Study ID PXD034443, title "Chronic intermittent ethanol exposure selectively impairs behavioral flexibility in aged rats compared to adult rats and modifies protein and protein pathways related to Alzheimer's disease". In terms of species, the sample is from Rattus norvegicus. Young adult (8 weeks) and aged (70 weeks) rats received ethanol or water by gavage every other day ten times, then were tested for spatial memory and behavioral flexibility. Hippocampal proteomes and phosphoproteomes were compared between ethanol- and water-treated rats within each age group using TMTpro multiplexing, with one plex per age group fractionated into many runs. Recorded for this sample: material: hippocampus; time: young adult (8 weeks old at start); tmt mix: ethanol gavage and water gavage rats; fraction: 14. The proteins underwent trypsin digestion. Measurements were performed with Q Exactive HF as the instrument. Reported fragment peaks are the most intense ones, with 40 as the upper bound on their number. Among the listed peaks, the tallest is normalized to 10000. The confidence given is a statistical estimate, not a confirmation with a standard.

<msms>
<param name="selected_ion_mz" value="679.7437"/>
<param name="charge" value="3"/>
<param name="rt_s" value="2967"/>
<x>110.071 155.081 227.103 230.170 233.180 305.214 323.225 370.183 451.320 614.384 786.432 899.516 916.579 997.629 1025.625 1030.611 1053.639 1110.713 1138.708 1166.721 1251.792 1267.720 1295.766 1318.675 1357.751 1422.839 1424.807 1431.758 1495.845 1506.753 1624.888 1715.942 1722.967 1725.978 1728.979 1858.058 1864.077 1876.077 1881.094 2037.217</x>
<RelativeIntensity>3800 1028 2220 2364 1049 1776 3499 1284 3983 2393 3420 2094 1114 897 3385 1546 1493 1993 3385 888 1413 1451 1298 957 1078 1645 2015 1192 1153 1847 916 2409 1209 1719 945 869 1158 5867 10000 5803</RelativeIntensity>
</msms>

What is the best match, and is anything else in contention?
  (tmtpro)-K(tmtpro)NSSIIGDYK(tmtpro) - confident

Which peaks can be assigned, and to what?
2037.217 precursor
451.320 y1
786.432 y4
1025.625 b4
1138.708 b5
614.384 y2
899.516 y5
1110.713 a5
305.214 intact tag
1251.792 b6
997.629 a4